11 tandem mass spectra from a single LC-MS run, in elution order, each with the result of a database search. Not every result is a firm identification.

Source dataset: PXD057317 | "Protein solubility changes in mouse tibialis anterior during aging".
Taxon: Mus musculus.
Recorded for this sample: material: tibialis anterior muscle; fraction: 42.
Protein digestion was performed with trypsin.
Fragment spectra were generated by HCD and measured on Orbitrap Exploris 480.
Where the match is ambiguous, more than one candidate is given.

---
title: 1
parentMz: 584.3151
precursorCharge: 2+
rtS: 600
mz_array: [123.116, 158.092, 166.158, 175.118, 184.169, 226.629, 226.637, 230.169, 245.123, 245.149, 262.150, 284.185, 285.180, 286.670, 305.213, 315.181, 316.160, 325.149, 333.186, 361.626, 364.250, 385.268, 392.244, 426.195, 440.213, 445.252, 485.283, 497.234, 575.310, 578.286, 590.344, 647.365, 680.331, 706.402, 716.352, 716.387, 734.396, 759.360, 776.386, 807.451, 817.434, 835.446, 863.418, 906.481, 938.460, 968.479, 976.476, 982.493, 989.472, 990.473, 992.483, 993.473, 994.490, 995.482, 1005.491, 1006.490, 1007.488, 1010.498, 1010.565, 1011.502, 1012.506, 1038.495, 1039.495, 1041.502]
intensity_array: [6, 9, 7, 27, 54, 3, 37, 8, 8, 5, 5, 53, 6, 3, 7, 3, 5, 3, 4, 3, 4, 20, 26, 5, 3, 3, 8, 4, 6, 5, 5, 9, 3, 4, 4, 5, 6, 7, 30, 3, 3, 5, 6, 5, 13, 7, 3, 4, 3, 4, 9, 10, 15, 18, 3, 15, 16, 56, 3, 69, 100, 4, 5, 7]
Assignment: [TMTpro]-SPTGSTASR (very strong, 99%)
Formula: C41[13C]7H83N13[15N]2O18
Identified fragments:
- y1-NH3+, 158.09
- y1+, 175.12
- y2-NH3+, 245.12
- y2+, 262.15
- whole tag, 305.21
- y3-H2O+, 315.18
- y3-NH3+, 316.16
- y3+, 333.19
- a1+, 364.25
- b1+, 392.24
- prec-H2O++, 575.31
- y6+, 578.29
- b3+, 590.34
- b4+, 647.37
- a5+, 706.40
- b5-H2O+, 716.39
- b5+, 734.40
- y8-NH3+, 759.36
- y8+, 776.39
- a6+, 807.45
- b6-H2O+, 817.43
- b6+, 835.45
- b7+, 906.48

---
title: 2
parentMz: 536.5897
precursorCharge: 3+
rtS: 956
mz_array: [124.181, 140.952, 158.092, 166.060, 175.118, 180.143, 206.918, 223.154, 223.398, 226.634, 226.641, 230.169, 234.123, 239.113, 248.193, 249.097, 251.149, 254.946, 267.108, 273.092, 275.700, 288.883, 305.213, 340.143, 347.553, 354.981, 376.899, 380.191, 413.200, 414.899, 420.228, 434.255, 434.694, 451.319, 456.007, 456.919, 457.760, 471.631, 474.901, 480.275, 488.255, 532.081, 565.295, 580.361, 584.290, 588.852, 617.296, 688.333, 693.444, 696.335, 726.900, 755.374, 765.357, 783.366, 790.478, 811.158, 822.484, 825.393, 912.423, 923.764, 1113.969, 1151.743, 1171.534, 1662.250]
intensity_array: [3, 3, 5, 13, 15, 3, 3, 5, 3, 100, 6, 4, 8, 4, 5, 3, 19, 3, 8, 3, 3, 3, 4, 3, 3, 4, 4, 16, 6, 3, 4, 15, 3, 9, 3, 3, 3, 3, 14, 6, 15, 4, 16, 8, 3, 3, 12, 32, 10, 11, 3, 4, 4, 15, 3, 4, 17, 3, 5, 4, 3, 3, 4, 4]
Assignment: [TMTpro]-EMMSHAEGQQR (very strong, 99%)
Formula: C58[13C]7H107N19[15N]2O22S2
Identified fragments:
- y1-NH3+, 158.09
- y1+, 175.12
- whole tag, 305.21
- y7++, 413.20
- b1+, 434.26
- y4+, 488.26
- b2+, 565.30
- y5+, 617.30
- y6+, 688.33
- b3+, 696.34
- a4+, 755.37
- b4-H2O+, 765.36
- b4+, 783.37
- y7+, 825.39
- y8+, 912.42

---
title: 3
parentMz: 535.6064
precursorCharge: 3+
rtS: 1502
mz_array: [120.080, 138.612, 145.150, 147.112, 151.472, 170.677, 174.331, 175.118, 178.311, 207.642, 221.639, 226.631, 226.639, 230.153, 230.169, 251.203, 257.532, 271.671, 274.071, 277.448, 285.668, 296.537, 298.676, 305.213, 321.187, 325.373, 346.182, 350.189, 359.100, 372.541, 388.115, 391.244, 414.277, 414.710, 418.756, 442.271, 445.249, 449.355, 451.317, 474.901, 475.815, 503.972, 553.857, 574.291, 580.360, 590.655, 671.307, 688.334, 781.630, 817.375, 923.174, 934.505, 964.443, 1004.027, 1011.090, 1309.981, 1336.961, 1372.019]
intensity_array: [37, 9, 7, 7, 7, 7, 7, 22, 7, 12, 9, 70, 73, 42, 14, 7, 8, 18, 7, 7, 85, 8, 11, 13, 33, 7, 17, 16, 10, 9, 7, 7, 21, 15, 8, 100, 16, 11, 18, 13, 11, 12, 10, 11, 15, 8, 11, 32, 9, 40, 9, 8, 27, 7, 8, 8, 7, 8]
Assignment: [TMTpro]-HQAFENEVNGR (very strong, 99%)
Formula: C62[13C]7H106N20[15N]2O22
Identified fragments:
- imm. F, 120.08
- y1+, 175.12
- b1++, 221.64
- b2++, 285.67
- whole tag, 305.21
- b3++, 321.19
- y3+, 346.18
- a1+, 414.28
- b1+, 442.27
- y4+, 445.25
- y5+, 574.29
- y6-NH3+, 671.31
- y6+, 688.33
- y7+, 817.38
- y8+, 964.44

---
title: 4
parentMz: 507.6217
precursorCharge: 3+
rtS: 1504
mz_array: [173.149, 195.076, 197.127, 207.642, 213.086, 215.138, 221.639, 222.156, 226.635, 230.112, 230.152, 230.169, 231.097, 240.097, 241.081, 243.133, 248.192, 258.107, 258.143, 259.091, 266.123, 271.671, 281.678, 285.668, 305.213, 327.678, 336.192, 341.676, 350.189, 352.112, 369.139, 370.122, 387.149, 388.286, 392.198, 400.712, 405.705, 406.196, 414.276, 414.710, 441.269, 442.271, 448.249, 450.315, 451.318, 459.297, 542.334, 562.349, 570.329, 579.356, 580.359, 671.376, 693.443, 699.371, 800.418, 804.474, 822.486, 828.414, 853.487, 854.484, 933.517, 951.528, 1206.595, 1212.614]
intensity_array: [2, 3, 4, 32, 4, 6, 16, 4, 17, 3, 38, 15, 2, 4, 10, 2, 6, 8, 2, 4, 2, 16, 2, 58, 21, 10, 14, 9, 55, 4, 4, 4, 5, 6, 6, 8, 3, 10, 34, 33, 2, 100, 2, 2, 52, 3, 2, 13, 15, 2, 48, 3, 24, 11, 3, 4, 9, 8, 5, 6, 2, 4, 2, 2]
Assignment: [TMTpro]-HQEELEK[TMTpro] (very strong, 99%)
Formula: C54[13C]14H111N13[15N]4O21
Identified fragments:
- internal EL-CO, 215.14
- b1++, 221.64
- internal QE-CO, 230.11
- internal EE-CO, 231.10
- internal QE-H2O, 240.10
- internal EE-H2O, 241.08
- internal EL, 243.13
- internal QE, 258.11
- internal EE, 259.09
- y2-H2O++, 281.68
- b2++, 285.67
- whole tag, 305.21
- b3-NH3++, 341.68
- b3++, 350.19
- internal QEE-H2O, 369.14
- internal QEE, 387.15
- b4-H2O++, 405.71
- b4-NH3++, 406.20
- a1+, 414.28
- b4++, 414.71
- b1+, 442.27
- y1+, 451.32
- a2+, 542.33
- y2-H2O+, 562.35
- b2+, 570.33
- y2+, 580.36
- a3+, 671.38
- y3+, 693.44
- b3+, 699.37
- a4+, 800.42
- y4-H2O+, 804.47
- y4+, 822.49
- b4+, 828.41
- y5-H2O+, 933.52
- y5+, 951.53

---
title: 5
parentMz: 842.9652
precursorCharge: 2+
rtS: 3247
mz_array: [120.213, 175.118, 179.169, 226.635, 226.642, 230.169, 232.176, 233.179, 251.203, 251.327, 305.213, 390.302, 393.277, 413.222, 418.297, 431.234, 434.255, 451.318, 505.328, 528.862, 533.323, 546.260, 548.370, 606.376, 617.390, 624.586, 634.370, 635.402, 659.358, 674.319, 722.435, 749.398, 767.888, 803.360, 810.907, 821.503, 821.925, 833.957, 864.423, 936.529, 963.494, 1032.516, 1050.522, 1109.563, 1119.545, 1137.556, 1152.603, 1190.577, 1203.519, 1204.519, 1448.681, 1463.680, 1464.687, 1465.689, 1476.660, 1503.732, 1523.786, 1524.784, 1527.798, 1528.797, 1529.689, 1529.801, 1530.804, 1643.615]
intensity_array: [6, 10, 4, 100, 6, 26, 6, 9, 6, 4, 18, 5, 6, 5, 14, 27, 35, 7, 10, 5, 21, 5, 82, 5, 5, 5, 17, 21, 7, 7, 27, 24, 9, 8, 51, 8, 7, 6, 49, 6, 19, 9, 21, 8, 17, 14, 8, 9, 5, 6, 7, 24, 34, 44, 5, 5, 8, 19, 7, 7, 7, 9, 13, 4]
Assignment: [TMTpro]-EVTDDVSSPK[TMTpro] (very strong, 99%)
Formula: C60[13C]14H123N13[15N]4O26
Identified fragments:
- whole tag, 305.21
- b1+, 434.26
- y1+, 451.32
- a2+, 505.33
- b2+, 533.32
- y2+, 548.37
- a3+, 606.38
- y3-H2O+, 617.39
- b3+, 634.37
- y3+, 635.40
- y4+, 722.44
- b4+, 749.40
- y5+, 821.50
- prec-H2O++, 833.96
- b5+, 864.42
- y6+, 936.53
- b6+, 963.49
- b7-H2O+, 1032.52
- b7+, 1050.52
- a8+, 1109.56
- b8-H2O+, 1119.55
- b8+, 1137.56
- y8+, 1152.60

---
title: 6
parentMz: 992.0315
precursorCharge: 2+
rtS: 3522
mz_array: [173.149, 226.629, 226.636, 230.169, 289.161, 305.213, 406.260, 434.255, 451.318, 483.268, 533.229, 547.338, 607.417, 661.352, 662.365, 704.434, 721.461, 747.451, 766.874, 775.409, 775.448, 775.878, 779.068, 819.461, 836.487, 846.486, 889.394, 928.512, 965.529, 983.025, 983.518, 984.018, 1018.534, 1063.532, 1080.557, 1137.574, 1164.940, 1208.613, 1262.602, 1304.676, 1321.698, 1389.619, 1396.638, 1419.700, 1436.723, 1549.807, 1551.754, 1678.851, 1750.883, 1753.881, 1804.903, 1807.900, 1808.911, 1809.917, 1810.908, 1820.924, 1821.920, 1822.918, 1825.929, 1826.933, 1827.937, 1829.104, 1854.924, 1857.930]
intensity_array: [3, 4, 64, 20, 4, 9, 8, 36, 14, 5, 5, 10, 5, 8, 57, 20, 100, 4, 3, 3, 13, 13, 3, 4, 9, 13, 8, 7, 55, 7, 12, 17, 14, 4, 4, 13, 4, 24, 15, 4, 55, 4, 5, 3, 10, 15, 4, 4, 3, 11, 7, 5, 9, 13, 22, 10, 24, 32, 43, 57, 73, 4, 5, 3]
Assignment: [TMTpro]-ELDIAGDEDNRK[TMTpro] (very strong, 99%)
Formula: C71[13C]14H141N19[15N]4O30
Identified fragments:
- whole tag, 305.21
- a1+, 406.26
- b1+, 434.26
- y1+, 451.32
- b2+, 547.34
- y2+, 607.42
- y9++, 661.35
- b3+, 662.37
- y3-NH3+, 704.43
- y3+, 721.46
- a4+, 747.45
- b11++, 766.87
- y11++, 775.41
- b4+, 775.45
- y4-NH3+, 819.46
- y4+, 836.49
- b5+, 846.49
- y5+, 965.53
- prec-H2O++, 983.03
- prec-NH3++, 983.52
- prec-NH3++ isotope, 984.02
- b7+, 1018.53
- y6-NH3+, 1063.53
- y6+, 1080.56
- y7+, 1137.57
- y8+, 1208.61
- b9+, 1262.60
- y9-NH3+, 1304.68
- y9+, 1321.70
- y10-NH3+, 1419.70
- y10+, 1436.72
- y11+, 1549.81

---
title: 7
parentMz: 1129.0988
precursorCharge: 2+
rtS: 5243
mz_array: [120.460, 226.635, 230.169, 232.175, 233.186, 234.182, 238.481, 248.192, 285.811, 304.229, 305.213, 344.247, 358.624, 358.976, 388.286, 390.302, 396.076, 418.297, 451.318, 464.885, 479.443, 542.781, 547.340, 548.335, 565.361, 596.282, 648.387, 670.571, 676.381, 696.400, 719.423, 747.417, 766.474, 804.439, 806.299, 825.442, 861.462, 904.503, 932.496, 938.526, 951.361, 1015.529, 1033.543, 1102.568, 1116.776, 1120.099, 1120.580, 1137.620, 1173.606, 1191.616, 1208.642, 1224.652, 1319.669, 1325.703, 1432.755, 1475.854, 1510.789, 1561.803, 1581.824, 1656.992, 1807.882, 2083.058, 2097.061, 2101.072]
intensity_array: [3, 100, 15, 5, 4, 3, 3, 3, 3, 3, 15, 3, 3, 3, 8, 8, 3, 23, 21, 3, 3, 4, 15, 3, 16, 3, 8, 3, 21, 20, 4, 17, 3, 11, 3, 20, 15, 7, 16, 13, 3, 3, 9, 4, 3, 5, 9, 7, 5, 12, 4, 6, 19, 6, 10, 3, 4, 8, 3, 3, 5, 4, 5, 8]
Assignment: [TMTpro]-LEEAGGATSAQIEMNK[TMTpro] (very strong, 99%)
Formula: C83[13C]14H163N21[15N]4O33S
Identified fragments:
- whole tag, 305.21
- a1+, 390.30
- b1+, 418.30
- y1+, 451.32
- b2+, 547.34
- y2-NH3+, 548.34
- y2+, 565.36
- a3+, 648.39
- b3+, 676.38
- y3+, 696.40
- a4+, 719.42
- b4+, 747.42
- b5+, 804.44
- y4+, 825.44
- b6+, 861.46
- a7+, 904.50
- b7+, 932.50
- y5+, 938.53
- b8-H2O+, 1015.53
- b8+, 1033.54
- b9-H2O+, 1102.57
- prec-H2O++, 1120.10
- b9+, 1120.58
- y7+, 1137.62
- b10-H2O+, 1173.61
- b10+, 1191.62
- y8+, 1224.65
- b11+, 1319.67
- y9+, 1325.70
- b12+, 1432.76
- y12+, 1510.79
- b13+, 1561.80
- y13+, 1581.82

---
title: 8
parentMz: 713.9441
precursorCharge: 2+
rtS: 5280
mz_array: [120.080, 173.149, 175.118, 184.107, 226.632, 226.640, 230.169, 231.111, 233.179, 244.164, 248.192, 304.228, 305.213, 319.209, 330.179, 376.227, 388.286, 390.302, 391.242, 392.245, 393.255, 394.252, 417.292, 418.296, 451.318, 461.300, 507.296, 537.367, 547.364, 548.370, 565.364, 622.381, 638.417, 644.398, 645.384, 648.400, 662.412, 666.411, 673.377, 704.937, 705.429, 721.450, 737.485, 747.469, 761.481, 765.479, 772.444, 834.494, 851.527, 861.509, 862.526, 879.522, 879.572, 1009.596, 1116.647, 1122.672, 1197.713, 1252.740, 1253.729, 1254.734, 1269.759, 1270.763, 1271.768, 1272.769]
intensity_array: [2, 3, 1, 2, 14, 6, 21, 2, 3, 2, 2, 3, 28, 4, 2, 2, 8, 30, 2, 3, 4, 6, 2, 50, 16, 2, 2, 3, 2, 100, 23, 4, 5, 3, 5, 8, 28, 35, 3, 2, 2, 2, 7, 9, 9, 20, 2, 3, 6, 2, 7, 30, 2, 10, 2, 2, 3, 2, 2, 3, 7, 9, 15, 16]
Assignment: [TMTpro]-IFTVNPK[TMTpro] (very strong, 99%)
Formula: C55[13C]14H113N11[15N]4O16
Identified fragments:
- imm. F, 120.08
- whole tag, 305.21
- a1+, 390.30
- b1+, 418.30
- y1+, 451.32
- a2+, 537.37
- y2+, 548.37
- b2+, 565.36
- a3+, 638.42
- y3-H2O+, 644.40
- y3-NH3+, 645.38
- b3-H2O+, 648.40
- y3+, 662.41
- b3+, 666.41
- prec-H2O++, 704.94
- prec-NH3++, 705.43
- a4+, 737.49
- b4-H2O+, 747.47
- y4+, 761.48
- b4+, 765.48
- a5+, 851.53
- b5-H2O+, 861.51
- y5+, 862.53
- b5+, 879.52
- y6+, 1009.60

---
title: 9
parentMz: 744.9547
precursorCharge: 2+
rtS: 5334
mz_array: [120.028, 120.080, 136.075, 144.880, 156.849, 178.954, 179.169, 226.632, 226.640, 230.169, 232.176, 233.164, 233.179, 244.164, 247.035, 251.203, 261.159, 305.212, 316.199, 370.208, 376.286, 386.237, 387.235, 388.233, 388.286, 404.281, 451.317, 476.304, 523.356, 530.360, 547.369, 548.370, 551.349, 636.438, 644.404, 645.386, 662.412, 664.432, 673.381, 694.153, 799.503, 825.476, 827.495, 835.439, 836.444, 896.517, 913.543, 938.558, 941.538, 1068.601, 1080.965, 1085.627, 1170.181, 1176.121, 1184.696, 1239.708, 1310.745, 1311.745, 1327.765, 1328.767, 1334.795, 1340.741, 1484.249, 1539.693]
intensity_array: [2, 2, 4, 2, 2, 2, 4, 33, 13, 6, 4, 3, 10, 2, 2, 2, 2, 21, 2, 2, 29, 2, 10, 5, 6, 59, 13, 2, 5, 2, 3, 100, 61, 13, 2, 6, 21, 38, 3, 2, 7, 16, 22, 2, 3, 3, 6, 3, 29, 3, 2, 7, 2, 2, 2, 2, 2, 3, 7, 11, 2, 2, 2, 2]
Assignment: [TMTpro]-VFIYNPK[TMTpro] (very strong, 99%)
Formula: C60[13C]14H115N11[15N]4O16
Identified fragments:
- imm. F, 120.08
- imm. Y, 136.08
- internal FI-CO, 233.16
- internal FI, 261.16
- whole tag, 305.21
- a1+, 376.29
- b1+, 404.28
- y1+, 451.32
- a2+, 523.36
- y2-H2O+, 530.36
- y2+, 548.37
- b2+, 551.35
- a3+, 636.44
- y3-H2O+, 644.40
- y3-NH3+, 645.39
- y3+, 662.41
- b3+, 664.43
- a4+, 799.50
- y4+, 825.48
- b4+, 827.50
- a5+, 913.54
- y5+, 938.56
- b5+, 941.54
- y6-NH3+, 1068.60
- y6+, 1085.63

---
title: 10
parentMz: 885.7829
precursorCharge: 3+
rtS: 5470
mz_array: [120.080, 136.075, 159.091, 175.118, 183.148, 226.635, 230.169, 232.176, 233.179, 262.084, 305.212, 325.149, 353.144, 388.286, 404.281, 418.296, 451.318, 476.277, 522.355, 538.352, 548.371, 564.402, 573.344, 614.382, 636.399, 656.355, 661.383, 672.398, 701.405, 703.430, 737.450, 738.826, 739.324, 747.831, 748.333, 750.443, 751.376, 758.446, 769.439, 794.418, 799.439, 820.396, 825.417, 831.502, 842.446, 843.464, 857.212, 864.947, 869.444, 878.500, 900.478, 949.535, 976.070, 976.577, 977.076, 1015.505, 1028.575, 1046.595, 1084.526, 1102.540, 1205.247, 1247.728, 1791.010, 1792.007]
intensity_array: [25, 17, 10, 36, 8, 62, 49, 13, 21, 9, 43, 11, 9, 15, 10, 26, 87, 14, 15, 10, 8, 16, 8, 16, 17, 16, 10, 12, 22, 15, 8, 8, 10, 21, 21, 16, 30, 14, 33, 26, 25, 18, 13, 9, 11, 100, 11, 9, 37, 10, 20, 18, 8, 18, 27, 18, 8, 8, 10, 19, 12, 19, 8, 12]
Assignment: [TMTpro]-YSTLMDSMNM[Oxidation]VLAQNNAK[TMTpro] (weak, 60%); else [TMTpro]-YSTLMDSM[Oxidation]NMVLAQNNAK[TMTpro] (very weak, 35%)
Identified fragments under the best match:
- imm. Y, 136.08
- whole tag, 305.21
- y1+, 451.32
- y2+, 522.36
- y3+, 636.40
- b3+, 656.36
- y4+, 750.44
- b4+, 769.44
- y5+, 878.50
- b5+, 900.48
- y6+, 949.54
- b6+, 1015.51
- b7-H2O+, 1084.53
- b7+, 1102.54

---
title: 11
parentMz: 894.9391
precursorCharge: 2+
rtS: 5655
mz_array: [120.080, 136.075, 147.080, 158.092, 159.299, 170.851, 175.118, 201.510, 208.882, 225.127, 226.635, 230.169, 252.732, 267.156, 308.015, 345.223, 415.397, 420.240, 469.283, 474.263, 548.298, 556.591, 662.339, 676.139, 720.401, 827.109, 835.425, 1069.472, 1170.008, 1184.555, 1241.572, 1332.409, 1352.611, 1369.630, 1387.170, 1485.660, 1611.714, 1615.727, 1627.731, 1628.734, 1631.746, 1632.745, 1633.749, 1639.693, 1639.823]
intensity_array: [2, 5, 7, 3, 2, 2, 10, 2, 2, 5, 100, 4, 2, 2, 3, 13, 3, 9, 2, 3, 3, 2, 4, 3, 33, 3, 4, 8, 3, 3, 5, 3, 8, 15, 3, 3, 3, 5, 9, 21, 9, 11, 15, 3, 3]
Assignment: [TMTpro]-DQGGYEDFVEGLR (very strong, 99%)
Formula: C72[13C]7H118N18[15N]2O27
Identified fragments:
- imm. F, 120.08
- imm. Y, 136.08
- y1-NH3+, 158.09
- y1+, 175.12
- y3+, 345.22
- b1+, 420.24
- y4+, 474.26
- b2+, 548.30
- b4+, 662.34
- y6+, 720.40
- y7+, 835.43
- b7+, 1069.47
- y10+, 1184.56
- y11+, 1241.57
- y12-NH3+, 1352.61
- y12+, 1369.63